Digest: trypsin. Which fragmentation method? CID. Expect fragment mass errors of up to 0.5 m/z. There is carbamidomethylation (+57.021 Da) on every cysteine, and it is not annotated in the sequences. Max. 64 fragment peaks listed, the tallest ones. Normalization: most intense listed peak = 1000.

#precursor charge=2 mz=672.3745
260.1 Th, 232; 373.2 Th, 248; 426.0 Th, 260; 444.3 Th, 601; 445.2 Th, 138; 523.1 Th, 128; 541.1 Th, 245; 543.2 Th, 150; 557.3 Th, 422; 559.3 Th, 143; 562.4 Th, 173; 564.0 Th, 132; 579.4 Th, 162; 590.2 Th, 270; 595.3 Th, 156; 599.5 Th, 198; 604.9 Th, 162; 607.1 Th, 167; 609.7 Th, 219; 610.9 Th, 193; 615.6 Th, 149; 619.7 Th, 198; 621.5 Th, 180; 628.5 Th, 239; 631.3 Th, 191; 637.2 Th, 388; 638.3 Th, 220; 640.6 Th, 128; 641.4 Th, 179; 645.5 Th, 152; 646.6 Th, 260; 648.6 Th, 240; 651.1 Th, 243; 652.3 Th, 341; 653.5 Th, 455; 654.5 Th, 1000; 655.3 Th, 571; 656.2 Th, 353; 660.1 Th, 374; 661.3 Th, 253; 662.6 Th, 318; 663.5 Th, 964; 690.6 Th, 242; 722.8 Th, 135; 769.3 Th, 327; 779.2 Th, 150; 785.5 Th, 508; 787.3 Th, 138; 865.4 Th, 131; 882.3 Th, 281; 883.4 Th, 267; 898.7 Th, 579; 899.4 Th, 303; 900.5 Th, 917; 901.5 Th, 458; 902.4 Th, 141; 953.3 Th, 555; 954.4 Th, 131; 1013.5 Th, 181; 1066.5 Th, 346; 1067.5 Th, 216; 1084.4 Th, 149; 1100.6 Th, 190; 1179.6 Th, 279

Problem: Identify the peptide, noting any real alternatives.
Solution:
1. ENSLDDLIALLK | confident, 99%

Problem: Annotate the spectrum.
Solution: y2 at 260.1 | y3 at 373.2 | y4 or b4 at 444.3 | b5-H2O at 541.1 | y5 at 557.3 | b5 at 559.3 | prec-H2O++ at 663.5 | b7-H2O at 769.3 | y7 at 785.5 | b7 at 787.3 | b8-H2O at 882.3 | y8 or b8 at 900.5 | y9 at 1013.5 | b10-H2O at 1066.5 | b10 at 1084.4 | y10 at 1100.6 | b11-H2O at 1179.6

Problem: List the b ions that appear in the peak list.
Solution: b5, b7 and b10.

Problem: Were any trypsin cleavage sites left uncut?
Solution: It has none.

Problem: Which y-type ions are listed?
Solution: y2, y3, y5, y7, y9 and y10.